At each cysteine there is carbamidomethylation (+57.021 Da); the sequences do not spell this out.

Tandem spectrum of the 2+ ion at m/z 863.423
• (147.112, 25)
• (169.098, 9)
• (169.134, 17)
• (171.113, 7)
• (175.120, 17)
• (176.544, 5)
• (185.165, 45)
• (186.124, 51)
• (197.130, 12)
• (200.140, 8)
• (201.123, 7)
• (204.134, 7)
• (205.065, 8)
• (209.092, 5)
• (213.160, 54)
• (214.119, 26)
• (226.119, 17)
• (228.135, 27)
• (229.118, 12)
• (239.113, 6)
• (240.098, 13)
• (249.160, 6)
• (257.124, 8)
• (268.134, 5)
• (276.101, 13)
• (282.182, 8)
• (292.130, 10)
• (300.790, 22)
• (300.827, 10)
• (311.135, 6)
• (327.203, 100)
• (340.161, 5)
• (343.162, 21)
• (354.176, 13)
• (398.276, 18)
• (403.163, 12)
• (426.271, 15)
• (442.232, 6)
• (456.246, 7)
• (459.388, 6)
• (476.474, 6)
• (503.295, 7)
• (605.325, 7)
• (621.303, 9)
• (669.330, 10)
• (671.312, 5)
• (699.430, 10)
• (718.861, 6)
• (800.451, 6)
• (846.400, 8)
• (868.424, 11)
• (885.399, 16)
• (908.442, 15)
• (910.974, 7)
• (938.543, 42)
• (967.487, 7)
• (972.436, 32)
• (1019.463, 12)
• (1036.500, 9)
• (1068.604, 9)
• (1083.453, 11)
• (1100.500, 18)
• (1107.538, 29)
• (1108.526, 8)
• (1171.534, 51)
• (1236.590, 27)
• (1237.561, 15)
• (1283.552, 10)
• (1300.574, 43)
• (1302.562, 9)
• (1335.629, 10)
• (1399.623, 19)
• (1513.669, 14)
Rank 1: VLNVEAQSTDEM(ox)FVK
Match probability: 0.99
Could also be: none
Calculated mass: 1724.8291 Da
Protein match: Leukocyte surface antigen CD47 (Cd47, P97829)
Protein positions: 43-57
Observed mass: 1724.831 Da
Residues whose order the peaks leave open: V1-L2, T9-D10, E11-V14
Identified fragments: y1 = 147.112, y5 = 669.330, y7 = 885.399, y8 = 972.436, y9 = 1100.500, y10 = 1171.534, y11 = 1300.574, y12 = 1399.623, y13 = 1513.669, b2 = 213.160, b3 = 327.203, b4 = 426.271, y5-64 = 605.325, y8-64 = 908.442, y9-64 = 1036.500, y9-17 = 1083.453, y10-64 = 1107.538, y11-17 = 1283.552, a2 = 185.165, a4 = 398.276, int NVE = 343.162, int LNVE = 456.246

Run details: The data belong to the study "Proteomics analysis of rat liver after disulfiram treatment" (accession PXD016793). The sample was sourced from Rattus norvegicus. The sample: strain: Sprague-Dawley; material: liver; treatment: disulfiram; dose: 100 mg/kg body weight; medium: standard diet; time: 12 weeks. Enzyme used for proteolysis: trypsin. Instrument used: Q Exactive. Fragmentation used: HCD.